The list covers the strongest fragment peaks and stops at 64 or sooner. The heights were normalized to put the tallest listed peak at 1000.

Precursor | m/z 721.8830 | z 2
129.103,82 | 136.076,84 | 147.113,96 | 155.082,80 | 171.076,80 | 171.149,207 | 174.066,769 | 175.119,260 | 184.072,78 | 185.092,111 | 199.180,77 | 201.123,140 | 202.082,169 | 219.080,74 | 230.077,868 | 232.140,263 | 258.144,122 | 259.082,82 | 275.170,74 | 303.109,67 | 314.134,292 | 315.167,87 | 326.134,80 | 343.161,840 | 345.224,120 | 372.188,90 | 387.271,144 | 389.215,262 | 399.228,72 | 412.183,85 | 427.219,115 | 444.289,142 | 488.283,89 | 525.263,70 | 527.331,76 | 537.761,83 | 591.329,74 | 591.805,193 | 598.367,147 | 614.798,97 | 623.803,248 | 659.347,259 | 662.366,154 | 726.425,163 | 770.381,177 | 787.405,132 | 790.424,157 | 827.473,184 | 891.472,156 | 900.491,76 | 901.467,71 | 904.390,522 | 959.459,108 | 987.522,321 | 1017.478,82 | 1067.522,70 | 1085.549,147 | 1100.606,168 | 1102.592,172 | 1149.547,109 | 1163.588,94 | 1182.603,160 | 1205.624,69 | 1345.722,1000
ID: NDILSIQGNVNQK (secure, 99%)
Calculated mass: 1441.7525 Da | Mass error: -0.7 ppm | Share of listed intensity explained: 35% | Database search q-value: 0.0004 | From protein: Mitochondrial ribonuclease P catalytic subunit (SFRICE_004436, A0A2H1VLE3) | Protein's organism: Spodoptera frugiperda
Fragment annotation:
129.103,82 y1-H2O | 136.076,84 unassigned | 147.113,96 y1 | 155.082,80 unassigned | 171.076,80 unassigned | 171.149,207 unassigned | 174.066,769 unassigned | 175.119,260 unassigned | 184.072,78 unassigned | 185.092,111 unassigned | 199.180,77 unassigned | 201.123,140 unassigned | 202.082,169 a2 | 219.080,74 unassigned | 230.077,868 b2 | 232.140,263 unassigned | 258.144,122 y2-NH3 | 259.082,82 unassigned | 275.170,74 y2 | 303.109,67 unassigned | 314.134,292 unassigned | 315.167,87 a3 | 326.134,80 b3-NH3 | 343.161,840 b3 | 345.224,120 unassigned | 372.188,90 y3-NH3 | 387.271,144 unassigned | 389.215,262 y3 | 399.228,72 unassigned | 412.183,85 unassigned | 427.219,115 unassigned | 444.289,142 unassigned | 488.283,89 y4 | 525.263,70 b5-H2O | 527.331,76 unassigned | 537.761,83 unassigned | 591.329,74 unassigned | 591.805,193 unassigned | 598.367,147 unassigned | 614.798,97 unassigned | 623.803,248 unassigned | 659.347,259 y6 | 662.366,154 unassigned | 726.425,163 unassigned | 770.381,177 y7-NH3 | 787.405,132 y7 | 790.424,157 unassigned | 827.473,184 unassigned | 891.472,156 unassigned | 900.491,76 y8 | 901.467,71 unassigned | 904.390,522 unassigned | 959.459,108 unassigned | 987.522,321 y9 | 1017.478,82 unassigned | 1067.522,70 unassigned | 1085.549,147 unassigned | 1100.606,168 y10 | 1102.592,172 unassigned | 1149.547,109 unassigned | 1163.588,94 unassigned | 1182.603,160 unassigned | 1205.624,69 unassigned | 1345.722,1000 unassigned

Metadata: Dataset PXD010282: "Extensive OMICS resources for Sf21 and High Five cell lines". The study covers Spodoptera frugiperda and Trichoplusia ni. Conditions of this sample: strain: Sf21; material: cells; extract: tryptic peptides, high pH reversed-phase prefractionated; method: MaxQuant Andromeda peak list, HCD FTMS. The proteins had been digested by trypsin. Peaks come from MaxQuant's processed lists, in which most multiply charged fragments are given as 1+.